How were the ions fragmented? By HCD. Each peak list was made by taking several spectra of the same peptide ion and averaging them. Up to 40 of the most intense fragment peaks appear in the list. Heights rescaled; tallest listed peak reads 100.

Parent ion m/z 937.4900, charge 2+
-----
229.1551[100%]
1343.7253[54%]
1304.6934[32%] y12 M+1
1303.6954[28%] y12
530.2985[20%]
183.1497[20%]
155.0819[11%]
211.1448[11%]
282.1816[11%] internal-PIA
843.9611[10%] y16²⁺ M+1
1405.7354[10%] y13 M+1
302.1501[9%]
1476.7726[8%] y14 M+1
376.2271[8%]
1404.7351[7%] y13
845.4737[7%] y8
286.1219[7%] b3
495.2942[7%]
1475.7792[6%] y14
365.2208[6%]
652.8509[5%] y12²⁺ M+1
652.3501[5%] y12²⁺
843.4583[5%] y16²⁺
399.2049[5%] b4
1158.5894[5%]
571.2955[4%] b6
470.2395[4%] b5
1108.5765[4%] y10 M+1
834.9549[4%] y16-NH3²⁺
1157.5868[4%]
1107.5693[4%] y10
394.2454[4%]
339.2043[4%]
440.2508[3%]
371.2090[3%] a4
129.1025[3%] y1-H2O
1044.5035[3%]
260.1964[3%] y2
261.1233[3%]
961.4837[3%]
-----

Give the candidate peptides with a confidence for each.
1. GMPIATPVFDGAKEAEIK (confidence 99%)

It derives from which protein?
DNA-directed RNA polymerase subunit beta (rpoB, P0A8V2), residues 1179 to 1196.

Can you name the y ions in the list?
y2, y8, y10, y12, y13, y14 and y16.